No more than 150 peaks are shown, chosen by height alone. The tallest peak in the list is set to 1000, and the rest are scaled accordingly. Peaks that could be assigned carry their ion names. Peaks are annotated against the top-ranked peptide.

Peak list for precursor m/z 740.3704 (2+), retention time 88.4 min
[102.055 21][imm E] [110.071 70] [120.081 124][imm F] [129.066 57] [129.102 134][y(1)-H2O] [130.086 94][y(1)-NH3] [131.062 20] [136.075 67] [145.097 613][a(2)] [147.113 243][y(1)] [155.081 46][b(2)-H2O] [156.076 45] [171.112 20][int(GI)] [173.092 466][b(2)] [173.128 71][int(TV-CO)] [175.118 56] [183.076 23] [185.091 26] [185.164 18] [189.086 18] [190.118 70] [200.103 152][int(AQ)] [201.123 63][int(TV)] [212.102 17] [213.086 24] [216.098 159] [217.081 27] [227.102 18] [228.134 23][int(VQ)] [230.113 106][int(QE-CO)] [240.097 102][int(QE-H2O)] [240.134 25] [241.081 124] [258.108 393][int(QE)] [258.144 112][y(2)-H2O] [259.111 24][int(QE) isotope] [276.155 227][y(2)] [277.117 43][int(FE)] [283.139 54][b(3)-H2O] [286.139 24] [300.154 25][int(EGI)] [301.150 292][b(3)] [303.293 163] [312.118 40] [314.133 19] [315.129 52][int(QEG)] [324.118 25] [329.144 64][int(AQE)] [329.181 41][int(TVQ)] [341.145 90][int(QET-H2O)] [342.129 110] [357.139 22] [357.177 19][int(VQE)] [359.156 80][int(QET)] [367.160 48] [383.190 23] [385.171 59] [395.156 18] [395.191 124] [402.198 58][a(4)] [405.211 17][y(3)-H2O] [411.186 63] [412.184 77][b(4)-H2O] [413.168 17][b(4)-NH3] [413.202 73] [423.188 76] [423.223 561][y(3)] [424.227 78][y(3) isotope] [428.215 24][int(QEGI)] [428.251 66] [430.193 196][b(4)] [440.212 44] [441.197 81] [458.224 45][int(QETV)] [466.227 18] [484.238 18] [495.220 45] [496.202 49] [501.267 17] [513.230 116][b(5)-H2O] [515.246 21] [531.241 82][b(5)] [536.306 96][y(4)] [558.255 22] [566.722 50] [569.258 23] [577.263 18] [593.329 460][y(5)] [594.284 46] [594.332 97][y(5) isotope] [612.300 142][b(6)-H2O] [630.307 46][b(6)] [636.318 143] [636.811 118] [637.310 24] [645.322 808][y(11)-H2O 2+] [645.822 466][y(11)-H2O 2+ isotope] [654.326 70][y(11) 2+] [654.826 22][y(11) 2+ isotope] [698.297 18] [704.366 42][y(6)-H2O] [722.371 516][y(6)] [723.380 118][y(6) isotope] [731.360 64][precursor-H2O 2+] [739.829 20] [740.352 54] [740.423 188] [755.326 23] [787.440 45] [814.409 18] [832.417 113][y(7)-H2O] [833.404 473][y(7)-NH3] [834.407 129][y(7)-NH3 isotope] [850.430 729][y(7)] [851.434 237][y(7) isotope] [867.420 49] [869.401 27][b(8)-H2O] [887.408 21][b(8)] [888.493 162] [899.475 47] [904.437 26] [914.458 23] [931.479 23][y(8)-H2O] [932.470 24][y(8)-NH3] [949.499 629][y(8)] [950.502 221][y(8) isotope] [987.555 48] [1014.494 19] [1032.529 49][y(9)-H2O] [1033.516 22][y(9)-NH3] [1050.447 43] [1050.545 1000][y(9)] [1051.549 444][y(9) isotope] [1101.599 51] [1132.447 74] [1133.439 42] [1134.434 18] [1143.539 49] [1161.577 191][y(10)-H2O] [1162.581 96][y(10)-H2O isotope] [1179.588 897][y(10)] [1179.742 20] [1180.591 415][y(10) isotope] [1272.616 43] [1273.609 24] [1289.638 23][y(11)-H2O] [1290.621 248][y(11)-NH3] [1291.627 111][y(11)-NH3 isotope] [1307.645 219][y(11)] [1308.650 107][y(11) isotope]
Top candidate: TAQETVQEGIFEK (near certain)
PTMs: none
Share of listed intensity explained: 80%
Bonds covered: 11 of 12
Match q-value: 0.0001
Measured neutral mass: 1478.726 Da

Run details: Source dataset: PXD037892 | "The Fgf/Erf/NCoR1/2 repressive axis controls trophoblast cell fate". The origin of the sample is Mus musculus. Experimental condition: strain: TSGFP trophoblast stem cell line; material: trophoblast stem cells; genotype: Tbl1x-3xFlag overexpression; treatment: PD0325901; dose: 3 µM; extract: anti-FLAG co-immunoprecipitation of nuclear extract, on-bead digest; method: Q Exactive HF. Peptides were generated by digestion with trypsin. The data were collected using HCD fragmentation.